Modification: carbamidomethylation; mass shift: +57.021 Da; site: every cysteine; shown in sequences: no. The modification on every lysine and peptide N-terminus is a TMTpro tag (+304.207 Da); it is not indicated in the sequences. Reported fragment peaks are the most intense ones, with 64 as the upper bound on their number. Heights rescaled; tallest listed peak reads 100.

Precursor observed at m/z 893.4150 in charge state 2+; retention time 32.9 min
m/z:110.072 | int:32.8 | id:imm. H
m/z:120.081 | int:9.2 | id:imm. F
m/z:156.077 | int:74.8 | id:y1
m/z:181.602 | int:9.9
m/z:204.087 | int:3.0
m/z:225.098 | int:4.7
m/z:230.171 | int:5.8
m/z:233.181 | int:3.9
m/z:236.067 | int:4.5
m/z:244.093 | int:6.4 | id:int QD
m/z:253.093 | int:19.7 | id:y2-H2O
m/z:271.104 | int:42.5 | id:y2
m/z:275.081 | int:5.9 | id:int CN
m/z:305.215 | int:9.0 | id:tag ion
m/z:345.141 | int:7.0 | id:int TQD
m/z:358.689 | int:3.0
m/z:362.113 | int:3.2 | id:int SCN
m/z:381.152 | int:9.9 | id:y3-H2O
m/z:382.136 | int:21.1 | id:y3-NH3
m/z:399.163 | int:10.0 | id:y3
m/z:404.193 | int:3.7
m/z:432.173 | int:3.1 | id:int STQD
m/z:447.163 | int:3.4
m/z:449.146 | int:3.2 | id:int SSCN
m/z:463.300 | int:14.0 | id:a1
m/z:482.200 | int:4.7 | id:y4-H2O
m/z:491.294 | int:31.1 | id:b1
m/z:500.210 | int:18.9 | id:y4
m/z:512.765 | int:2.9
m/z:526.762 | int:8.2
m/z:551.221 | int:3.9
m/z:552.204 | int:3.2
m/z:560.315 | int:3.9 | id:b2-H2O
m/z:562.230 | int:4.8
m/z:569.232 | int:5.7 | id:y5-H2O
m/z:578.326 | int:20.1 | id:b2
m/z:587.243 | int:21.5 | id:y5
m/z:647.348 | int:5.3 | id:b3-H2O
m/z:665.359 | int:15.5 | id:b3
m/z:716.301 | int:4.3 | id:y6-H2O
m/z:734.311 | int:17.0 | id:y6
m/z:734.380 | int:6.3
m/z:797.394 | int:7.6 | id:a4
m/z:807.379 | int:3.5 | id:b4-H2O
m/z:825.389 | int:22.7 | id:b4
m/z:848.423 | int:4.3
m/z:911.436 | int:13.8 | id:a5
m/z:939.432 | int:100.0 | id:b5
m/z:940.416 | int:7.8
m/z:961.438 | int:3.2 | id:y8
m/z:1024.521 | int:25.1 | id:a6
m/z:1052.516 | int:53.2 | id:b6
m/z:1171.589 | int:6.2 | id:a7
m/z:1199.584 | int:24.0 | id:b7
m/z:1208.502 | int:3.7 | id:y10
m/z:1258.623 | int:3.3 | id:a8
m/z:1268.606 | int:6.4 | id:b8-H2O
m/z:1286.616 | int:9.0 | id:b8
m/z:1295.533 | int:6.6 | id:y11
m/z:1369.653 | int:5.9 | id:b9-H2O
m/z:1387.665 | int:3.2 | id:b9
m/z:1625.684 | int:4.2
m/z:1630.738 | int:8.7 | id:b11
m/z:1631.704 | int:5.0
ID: WSSCNIFSTQDH (confidence 99%)
Modifications: only the fixed ones | Molecular formula: C71[13C]7H113N19[15N]2O25S | Monoisotopic mass: 1784.8113 Da | Cleavages seen: 11 of 11 | Neutral mass: 1784.815 Da | Order not shown by the fragments: none

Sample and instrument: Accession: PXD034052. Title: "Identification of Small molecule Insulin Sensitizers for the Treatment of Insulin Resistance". Species sampled: Mus musculus. Proteolysis was carried out with trypsin. Which instrument and fragmentation? Orbitrap Eclipse and HCD.